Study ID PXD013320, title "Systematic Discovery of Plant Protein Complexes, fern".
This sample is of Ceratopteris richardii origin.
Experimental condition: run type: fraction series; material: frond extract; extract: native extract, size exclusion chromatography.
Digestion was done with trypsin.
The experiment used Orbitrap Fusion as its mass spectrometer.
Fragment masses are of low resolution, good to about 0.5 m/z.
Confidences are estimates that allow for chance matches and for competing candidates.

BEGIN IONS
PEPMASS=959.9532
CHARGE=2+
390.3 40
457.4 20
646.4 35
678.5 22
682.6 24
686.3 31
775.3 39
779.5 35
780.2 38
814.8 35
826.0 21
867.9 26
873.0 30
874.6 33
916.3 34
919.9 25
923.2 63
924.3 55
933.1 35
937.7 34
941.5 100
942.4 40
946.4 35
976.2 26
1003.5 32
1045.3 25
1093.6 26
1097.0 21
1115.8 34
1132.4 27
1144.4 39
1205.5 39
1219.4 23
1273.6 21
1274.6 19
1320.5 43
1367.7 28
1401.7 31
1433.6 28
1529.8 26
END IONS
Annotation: [(390.3, "y4+"), (646.4, "y6+"), (775.3, "y7+"), (874.6, "y8+"), (1003.5, "y9+"), (1132.4, "y10+"), (1219.4, "y11+"), (1320.5, "y12+"), (1433.6, "y13+"), (916.3, "b8+"), (1045.3, "b9+"), (1144.4, "b10+"), (1273.6, "b11+"), (1401.7, "b12+"), (1529.8, "b13+"), (682.6, "b6-H2O+"), (1274.6, "b11+ iso1")]
Suggested sequence: NIEELTSEEVEQQGGTR
Assignment confidence: 0.99
Modified residues: none | Elemental formula: C77H127N23O34 | Precursor error: +0.1 ppm | Intensity explained: 39% | Bonds covered: 10 of 16 | Measured neutral mass: 1917.892 Da | Order not shown by the fragments: N1-E4, G14-R17